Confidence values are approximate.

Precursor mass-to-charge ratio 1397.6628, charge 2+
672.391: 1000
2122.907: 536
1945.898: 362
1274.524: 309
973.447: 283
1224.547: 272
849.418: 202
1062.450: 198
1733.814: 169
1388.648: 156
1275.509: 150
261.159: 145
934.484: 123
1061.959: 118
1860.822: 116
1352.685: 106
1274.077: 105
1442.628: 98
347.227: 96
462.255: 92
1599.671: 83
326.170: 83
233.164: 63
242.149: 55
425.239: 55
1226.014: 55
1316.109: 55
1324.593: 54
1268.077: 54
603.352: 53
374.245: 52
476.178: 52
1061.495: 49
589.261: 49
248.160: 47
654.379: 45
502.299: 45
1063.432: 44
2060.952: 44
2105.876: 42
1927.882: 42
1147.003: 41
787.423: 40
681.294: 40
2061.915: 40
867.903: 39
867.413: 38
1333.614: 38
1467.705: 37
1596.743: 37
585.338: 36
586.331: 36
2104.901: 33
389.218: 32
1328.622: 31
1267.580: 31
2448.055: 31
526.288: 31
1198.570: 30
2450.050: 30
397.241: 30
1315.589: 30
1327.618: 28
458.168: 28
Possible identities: {"LFIQTMDPDHEDRFDFDPLDVTK": "90%"}
PTMs: none | Molecular formula: C125H184N30O41S | Explained intensity: 83% | Bonds covered: 17 of 22
Annotation: y2 (248.160), y3 (347.227), y4 (462.255), y6 (672.391), y7 (787.423), y8 (934.484), y11 (1352.685), y12 (1467.705), y13 (1596.743), y14 (1733.814), y14++ (867.413), y16 (1945.898), y16++ (973.447), y17 (2060.952), y19++ (1147.003), y21++ (1267.580), b2 (261.159), b3 (374.245), b4 (502.299), b5 (603.352), b7 (849.418), b9 (1061.495), b10 (1198.570), b11 (1327.618), b12 (1442.628), b15 (1860.822), b17 (2122.907), b17++ (1061.959), b20 (2448.055), b20++ (1224.547), b21++ (1274.077), b22++ (1324.593), y6-H2O (654.379), y16-H2O (1927.882), b5-H2O (585.338), b5-NH3 (586.331), b17-H2O (2104.901), b17-NH3 (2105.876), b22-H2O++ (1315.589), b22-NH3++ (1316.109), a2 (233.164), precursor-H2O++ (1388.648), internal IQ (242.149), internal DPL (326.170), internal FIQ (389.218), internal PLDV (425.239), internal QTMD (476.178), internal PLDVT (526.288), y21++ isotope (1268.077), b11 isotope (1328.622)

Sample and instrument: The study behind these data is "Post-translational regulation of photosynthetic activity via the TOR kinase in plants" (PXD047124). Source species: Nicotiana benthamiana. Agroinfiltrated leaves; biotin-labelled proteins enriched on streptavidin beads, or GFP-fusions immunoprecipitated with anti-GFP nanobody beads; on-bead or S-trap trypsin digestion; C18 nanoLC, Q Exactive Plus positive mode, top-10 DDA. The sample: material: leaf; treatment: vehicle (DMSO). Proteolysis was carried out with trypsin. Fragmentation: HCD.